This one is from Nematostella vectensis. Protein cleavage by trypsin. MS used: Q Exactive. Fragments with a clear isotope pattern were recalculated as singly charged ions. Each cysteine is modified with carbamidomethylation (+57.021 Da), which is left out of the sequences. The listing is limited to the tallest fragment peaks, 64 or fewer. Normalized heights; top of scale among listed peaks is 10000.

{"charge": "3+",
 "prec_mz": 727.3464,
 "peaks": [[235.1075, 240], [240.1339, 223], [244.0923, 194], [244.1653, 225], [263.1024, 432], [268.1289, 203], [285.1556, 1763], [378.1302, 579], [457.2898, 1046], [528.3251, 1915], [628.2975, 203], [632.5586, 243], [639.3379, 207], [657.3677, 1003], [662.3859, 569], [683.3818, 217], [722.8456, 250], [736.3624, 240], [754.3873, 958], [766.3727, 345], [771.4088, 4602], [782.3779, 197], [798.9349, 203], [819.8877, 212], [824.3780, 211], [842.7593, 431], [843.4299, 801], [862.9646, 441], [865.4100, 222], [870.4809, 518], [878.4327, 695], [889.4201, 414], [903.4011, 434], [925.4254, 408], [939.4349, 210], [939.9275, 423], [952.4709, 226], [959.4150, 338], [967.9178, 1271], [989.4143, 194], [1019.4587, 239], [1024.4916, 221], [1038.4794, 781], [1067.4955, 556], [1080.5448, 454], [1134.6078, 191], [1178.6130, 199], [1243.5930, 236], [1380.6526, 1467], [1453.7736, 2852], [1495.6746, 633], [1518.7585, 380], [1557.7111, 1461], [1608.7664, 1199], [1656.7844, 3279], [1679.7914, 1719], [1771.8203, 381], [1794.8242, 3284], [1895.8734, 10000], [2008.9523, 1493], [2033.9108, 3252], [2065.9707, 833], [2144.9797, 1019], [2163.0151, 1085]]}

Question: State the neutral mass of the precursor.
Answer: The m/z less the proton mass (1.00728), all multiplied by 3, is 2179.017 Da.

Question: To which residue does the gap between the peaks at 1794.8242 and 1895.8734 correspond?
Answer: The distance between the peaks is 101.0492, which fits the residue mass of threonine (T), 101.0477.

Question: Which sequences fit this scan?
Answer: {"NGLTDAIDHYSKEEQGFQK": 0.99}

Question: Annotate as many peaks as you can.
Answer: y4 2+ 240.1339; b3-NH3 268.1289; b3 285.1556; b13 2+ 722.8456; y6 736.3624; b8-H2O 782.3779; y7 865.4100; y16-H2O 2+ 939.4349; y16-NH3 2+ 939.9275; y18-H2O 2+ 1024.4916; y9 1080.5448; y10 1243.5930; y11 1380.6526; y12 1495.6746; y13 1608.7664; y14 1679.7914; y15 1794.8242; y16 1895.8734; y17 2008.9523; b18 2033.9108; y18 2065.9707